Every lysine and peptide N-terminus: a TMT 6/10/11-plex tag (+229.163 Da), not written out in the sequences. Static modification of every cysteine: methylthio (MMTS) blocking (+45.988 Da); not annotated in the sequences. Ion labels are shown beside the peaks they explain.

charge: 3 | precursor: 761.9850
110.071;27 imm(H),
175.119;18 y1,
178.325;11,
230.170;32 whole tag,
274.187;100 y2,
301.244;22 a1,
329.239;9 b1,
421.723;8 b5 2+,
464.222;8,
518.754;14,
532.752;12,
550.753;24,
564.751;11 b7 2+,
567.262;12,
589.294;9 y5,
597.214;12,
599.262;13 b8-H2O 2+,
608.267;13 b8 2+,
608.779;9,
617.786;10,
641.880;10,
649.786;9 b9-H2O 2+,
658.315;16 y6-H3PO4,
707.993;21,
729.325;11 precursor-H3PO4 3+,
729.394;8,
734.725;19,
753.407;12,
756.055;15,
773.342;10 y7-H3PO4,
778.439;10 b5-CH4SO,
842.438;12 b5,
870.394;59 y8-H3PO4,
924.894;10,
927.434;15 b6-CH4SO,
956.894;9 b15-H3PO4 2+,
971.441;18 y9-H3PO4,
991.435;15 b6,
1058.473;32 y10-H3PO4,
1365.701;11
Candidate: VM[+15.9949]HTQCHSTPDS[+79.9663]AEDVR (0.99)
Error: +0.4 ppm | Backbone bonds with an ion: 8 of 16 | Source protein: Alpha-2-HS-glycoprotein (Ahsg, P29699) | Protein positions: 127-143 | Protein's organism: Mus musculus | Precursor neutral mass: 2282.933 Da

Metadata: The specimen is from Mus musculus. Sample details: strain: C57BL/6J; material: quadriceps muscle; extract: TiO2 phosphopeptide enrichment (acetyl-lysine flow-through); sex: female; mixed groups: young, aged, aged + Corylin, pooled reference. Peptides were produced with trypsin as the protease. The instrument used was Orbitrap Fusion Lumos.